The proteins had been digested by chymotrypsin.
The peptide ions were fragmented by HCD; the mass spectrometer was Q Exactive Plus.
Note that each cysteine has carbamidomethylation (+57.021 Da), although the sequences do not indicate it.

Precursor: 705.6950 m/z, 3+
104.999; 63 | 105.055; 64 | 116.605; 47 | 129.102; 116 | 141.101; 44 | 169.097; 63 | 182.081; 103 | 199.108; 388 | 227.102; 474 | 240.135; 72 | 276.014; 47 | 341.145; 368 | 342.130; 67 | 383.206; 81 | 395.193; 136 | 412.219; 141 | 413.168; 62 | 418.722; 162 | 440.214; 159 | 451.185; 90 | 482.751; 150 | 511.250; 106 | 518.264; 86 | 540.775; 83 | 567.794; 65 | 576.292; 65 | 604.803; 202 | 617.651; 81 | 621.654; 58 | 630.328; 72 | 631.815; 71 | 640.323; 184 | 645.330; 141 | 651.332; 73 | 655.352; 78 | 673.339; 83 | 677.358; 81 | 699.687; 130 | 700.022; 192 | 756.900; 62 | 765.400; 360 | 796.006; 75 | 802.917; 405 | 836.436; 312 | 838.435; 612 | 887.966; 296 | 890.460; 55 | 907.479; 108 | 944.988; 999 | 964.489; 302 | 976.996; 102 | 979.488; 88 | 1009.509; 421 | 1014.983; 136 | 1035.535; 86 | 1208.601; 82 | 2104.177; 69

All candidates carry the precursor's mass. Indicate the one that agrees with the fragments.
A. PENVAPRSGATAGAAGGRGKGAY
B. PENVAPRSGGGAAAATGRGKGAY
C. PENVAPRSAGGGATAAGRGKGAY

The answer is A.

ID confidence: 99%
Fragment annotation: 944.988 -> y21²⁺; 838.435 -> y19²⁺; 227.102 -> b2; 1009.509 -> y22²⁺; 802.917 -> y18²⁺; 199.108 -> a2; 341.145 -> b3; 765.400 -> y8; 836.436 -> y9; 964.489 -> y11; 887.966 -> y20²⁺; 604.803 -> b13²⁺; 700.022 -> precursor-NH3³⁺; 640.323 -> b14²⁺; 418.722 -> y9²⁺; 440.214 -> b4; 482.751 -> y11²⁺; 412.219 -> a4; 699.687 -> precursor-H2O³⁺; 907.479 -> y10; 511.250 -> b5; 182.081 -> y1; 979.488 -> b10; 1035.535 -> y12; 518.264 -> y12²⁺; 673.339 -> y22³⁺; 540.775 -> b11²⁺; 1208.601 -> b13; 383.206 -> y8²⁺; 630.328 -> y21³⁺; 631.815 -> b14-NH3²⁺; 576.292 -> b12²⁺; 169.097 -> int AP; 141.101 -> int AP-CO